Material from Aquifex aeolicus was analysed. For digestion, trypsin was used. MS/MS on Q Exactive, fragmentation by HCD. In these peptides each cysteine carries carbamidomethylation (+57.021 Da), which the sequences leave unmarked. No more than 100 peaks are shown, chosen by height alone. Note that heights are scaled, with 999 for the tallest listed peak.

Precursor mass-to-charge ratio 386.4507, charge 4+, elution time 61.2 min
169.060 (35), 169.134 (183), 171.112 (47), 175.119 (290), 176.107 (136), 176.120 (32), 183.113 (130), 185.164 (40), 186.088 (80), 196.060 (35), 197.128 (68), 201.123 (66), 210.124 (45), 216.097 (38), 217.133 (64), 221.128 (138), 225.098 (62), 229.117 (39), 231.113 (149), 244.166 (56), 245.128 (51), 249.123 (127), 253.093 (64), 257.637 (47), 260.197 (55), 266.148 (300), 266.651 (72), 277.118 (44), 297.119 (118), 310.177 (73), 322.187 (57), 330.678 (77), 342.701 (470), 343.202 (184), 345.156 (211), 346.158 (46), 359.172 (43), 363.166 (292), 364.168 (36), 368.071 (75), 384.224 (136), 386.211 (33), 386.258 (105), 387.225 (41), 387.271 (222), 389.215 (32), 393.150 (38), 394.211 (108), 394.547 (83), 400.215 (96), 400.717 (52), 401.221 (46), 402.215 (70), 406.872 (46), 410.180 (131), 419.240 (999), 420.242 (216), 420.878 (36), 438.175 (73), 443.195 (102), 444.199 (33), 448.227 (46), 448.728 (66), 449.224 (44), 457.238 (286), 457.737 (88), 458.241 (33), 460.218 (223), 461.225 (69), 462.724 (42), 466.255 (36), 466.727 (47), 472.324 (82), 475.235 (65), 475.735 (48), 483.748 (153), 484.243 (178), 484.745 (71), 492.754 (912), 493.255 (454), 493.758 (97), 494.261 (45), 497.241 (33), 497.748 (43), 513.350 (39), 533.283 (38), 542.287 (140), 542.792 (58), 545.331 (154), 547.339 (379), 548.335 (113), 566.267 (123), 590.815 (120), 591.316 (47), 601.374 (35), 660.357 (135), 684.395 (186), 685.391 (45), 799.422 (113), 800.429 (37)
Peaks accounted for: 175.119 [y1], 322.187 [y2], 419.240 [y3], 210.124 [y3++], 547.339 [y4], 684.395 [y5], 342.701 [y5++], 799.422 [y6], 400.215 [y6++], 457.238 [y7++], 492.754 [y8++], 542.287 [y9++], 590.815 [y10++], 394.211 [y10+++], 249.123 [b2], 363.166 [b3], 460.218 [b4], 402.215 [y3-NH3], 448.227 [y7-H2O++], 483.748 [y8-H2O++], 484.243 [y8-NH3++], 533.283 [y9-H2O++], 231.113 [b2-H2O], 345.156 [b3-H2O], 443.195 [b4-NH3], 221.128 [a2], 169.134 [int PV-CO], 171.112 [int VA], 186.088 [int AN], 197.128 [int PV], 216.097 [int TN], 217.133 [int PF-CO], 225.098 [int DH-CO], 245.128 [int PF], 253.093 [int DH], 438.175 [int ANDH], 343.202 [y5++ 13C], 346.158 [b3-H2O 13C], 364.168 [b3 13C], 394.547 [y10+++ 13C], 400.717 [y6++ 13C], 401.221 [y6++ 13C2], 420.242 [y3 13C], 444.199 [b4-NH3 13C], 457.737 [y7++ 13C], 458.241 [y7++ 13C2], 461.225 [b4 13C], 484.745 [y8-NH3++ 13C], 493.255 [y8++ 13C], 493.758 [y8++ 13C2], 494.261 [y8++ 13C3], 542.792 [y9++ 13C], 591.316 [y10++ 13C], 800.429 [y6 13C]
Best hit: FTNPVANDHKPFR 0.99
PTMs: none | Formula: C70H103N21O19 | Matched intensity: 71% | Bond coverage: 11 of 12 | Protein match: Porin (aq_1862, O67714) | Position in protein: 154-166 | Taxon: Aquifex aeolicus | Measured neutral mass: 1541.774 Da | Peptide ends: one end was not made by the enzyme | Stretches of unproven order: F1-T2